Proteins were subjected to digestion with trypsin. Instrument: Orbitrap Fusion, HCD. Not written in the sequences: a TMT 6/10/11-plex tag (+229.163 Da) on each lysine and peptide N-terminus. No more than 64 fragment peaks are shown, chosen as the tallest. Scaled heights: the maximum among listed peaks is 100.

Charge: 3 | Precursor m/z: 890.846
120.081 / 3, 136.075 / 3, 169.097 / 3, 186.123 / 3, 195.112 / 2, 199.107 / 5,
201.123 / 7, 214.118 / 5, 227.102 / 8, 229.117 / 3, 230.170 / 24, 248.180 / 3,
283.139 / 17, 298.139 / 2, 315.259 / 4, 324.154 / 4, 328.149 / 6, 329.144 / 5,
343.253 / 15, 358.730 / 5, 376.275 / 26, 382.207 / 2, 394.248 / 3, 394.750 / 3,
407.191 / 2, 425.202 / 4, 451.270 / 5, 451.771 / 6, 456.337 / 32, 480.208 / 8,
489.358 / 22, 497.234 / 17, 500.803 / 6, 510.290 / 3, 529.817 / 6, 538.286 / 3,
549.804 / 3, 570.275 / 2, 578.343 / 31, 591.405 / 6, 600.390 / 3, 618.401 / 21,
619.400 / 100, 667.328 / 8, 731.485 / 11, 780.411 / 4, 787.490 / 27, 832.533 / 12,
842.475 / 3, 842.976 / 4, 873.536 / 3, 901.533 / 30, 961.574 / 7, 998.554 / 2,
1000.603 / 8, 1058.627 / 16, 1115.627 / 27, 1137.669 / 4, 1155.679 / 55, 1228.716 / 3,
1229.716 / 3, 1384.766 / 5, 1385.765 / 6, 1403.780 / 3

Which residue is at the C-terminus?
Residue: lysine (K).

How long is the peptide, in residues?
20 residues.

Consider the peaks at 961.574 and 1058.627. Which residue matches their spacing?
Observed 97.053, residue mass 97.053, matched to proline (P).

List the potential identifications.
LLYPANVDLSSLPPETLELK
Estimated probability: 99%

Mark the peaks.
- b3, 619.400
- y8, 1155.679
- b2, 456.337
- y8++, 578.343
- b6, 901.533
- b8, 1115.627
- b5, 787.490
- y1, 376.275
- whole tag, 230.170
- y2, 489.358
- y3, 618.401
- int. PANVD, 497.234
- int. PAN, 283.139
- y7, 1058.627
- b1, 343.253
- y5, 832.533
- y4, 731.485
- b7, 1000.603
- int. PE, 227.102
- int. PPETLE, 667.328
- int. LS, 201.123
- y6, 961.574
- y7++, 529.817
- b11-H2O iso1, 1385.765
- a3, 591.405
- int. PET, 328.149
- int. NVD, 329.144
- int. NV, 214.118
- b11-H2O, 1384.766
- int. PE-CO, 199.107
- a1, 315.259
- int. PPET, 425.202
- int. PPE, 324.154
- y8-H2O, 1137.669
- int. DL, 229.117
- b9 iso1, 1229.716
- int. NV-CO, 186.123
- b9, 1228.716
- int. PA, 169.097
- y3-H2O, 600.390
- int. PPETL, 538.286
- a6, 873.536
- Imm-Y, 136.075
- int. PETLE, 570.275
- int. PP, 195.112
- int. PANV, 382.207

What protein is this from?
Ribosome assembly protein 1 (CG10162, Q9VV61), residues 369 to 388 (not unique: other genes encoding it, 1).